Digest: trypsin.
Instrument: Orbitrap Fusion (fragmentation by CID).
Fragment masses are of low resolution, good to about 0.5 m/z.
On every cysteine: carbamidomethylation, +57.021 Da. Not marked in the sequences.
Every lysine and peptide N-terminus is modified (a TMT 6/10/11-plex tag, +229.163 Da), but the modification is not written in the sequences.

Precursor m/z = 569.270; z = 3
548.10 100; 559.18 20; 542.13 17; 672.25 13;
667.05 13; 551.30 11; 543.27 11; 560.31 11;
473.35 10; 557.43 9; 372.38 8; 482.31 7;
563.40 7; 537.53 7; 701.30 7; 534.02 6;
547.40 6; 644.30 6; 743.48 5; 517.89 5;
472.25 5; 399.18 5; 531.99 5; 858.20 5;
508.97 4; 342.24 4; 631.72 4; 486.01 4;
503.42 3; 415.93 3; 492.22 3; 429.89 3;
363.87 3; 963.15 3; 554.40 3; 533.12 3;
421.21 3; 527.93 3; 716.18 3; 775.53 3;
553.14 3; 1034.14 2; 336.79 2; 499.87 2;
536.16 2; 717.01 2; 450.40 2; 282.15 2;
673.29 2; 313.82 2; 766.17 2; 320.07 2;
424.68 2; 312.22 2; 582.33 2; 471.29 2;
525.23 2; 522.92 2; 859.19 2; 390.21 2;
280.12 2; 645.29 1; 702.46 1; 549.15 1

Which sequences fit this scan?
{"NGAATGM(ox)DAICSHR": "99%"}

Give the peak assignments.
399.18 is y3 | 559.18 is y4 | 672.25 is y5 | 472.25 is b3 | 644.30 is b5 | 701.30 is b6 | 482.31 is b8^2+ | 542.13 is y4-NH3 | 473.35 is b8-H2O^2+ | 645.29 is b5 isotope | 673.29 is y5 isotope | 702.46 is b6 isotope

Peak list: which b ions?
b3, b5, b6 and b8.

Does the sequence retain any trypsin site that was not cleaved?
It has none.

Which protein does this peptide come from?
Mucin-16 (MUC16, Q8WXI7), residues 12917 to 12930.